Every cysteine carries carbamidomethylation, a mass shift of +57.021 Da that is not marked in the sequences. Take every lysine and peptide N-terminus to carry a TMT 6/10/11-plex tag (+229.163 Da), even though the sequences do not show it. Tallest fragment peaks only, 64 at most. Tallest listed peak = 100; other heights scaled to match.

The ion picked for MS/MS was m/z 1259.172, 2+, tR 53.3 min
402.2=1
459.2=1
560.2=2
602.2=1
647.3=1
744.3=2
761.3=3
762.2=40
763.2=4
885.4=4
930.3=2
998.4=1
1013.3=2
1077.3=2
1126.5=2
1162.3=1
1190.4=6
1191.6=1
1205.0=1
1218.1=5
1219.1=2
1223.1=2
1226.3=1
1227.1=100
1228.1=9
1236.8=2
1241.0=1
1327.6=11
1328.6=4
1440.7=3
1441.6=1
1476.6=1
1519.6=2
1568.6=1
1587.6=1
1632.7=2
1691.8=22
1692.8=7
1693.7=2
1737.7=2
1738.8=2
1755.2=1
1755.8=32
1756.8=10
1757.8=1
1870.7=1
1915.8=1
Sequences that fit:
* TQTSDPAM[Oxidation]LPTMIGLLAEAGVR, probability 99%
Share of listed intensity explained: 43% | Backbone bonds with an ion: 9 of 21 | Protein: D-3-phosphoglycerate dehydrogenase (PHGDH, O43175) | Species: Homo sapiens | Neutral mass: 2516.329 Da
Interpreted peaks: 602.2 y6+, 885.4 y9+, 1327.6 y13+, 1440.7 y14+, 1755.8 y17+, 459.2 b2+, 560.2 b3+, 762.2 b5+, 930.3 b7+, 1077.3 b8+, 1190.4 b9+, 1519.6 b12+, 1632.7 b13+, 1915.8 b16+, 1737.7 y17-H2O+, 744.3 b5-H2O+, 763.2 b5+ iso1, 1191.6 b9+ iso1, 1328.6 y13+ iso1, 1441.6 y14+ iso1, 1756.8 y17+ iso1

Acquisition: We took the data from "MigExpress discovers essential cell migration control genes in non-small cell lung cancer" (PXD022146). The material is from Homo sapiens. The sample: material: cultured cells (cell lysate); medium: RPMI with 10% FBS. Cleavage enzyme: trypsin. Peptides were fragmented with CID and the spectra were recorded on Orbitrap Fusion Lumos. The fragment scans are low resolution (about ±0.5 m/z).